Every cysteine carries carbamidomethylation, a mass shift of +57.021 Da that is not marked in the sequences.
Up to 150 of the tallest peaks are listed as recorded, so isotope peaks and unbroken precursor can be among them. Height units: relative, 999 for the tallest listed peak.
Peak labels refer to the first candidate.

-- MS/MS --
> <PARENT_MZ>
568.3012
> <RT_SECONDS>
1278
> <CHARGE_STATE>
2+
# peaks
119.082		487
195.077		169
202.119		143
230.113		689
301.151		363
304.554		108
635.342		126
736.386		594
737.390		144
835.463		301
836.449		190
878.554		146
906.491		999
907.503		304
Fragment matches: y(6) (635.342), y(7) +T (736.386), y(8) +V (835.463), y(9) +A (906.491), b(2) +TQ (230.113), b(3) +A (301.151), a(2) (202.119), y(7) isotope (737.390)
Call: TQAVTSNTSVK (0.90)
Modified residues: none
Chemical formula: C46H82N14O19
Precursor error: -0.2 ppm
Explained intensity: 71%
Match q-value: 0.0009
Protein match: Myo-inositol-1-phosphate synthase GAPDH-like domain-containing protein (BV898_05794, A0A1W0WYG7)
Residues: 244-254
Species: Hypsibius exemplaris
Observed mass: 1134.588 Da

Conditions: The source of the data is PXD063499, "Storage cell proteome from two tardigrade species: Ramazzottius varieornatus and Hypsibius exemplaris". The study covers Ramazzottius varieornatus and Hypsibius exemplaris. Conditions of this sample: material: storage cells; treatment: starved 48 h. Peptides were generated by digestion with trypsin. Fragmentation: HCD; instrument: Orbitrap Exploris 480.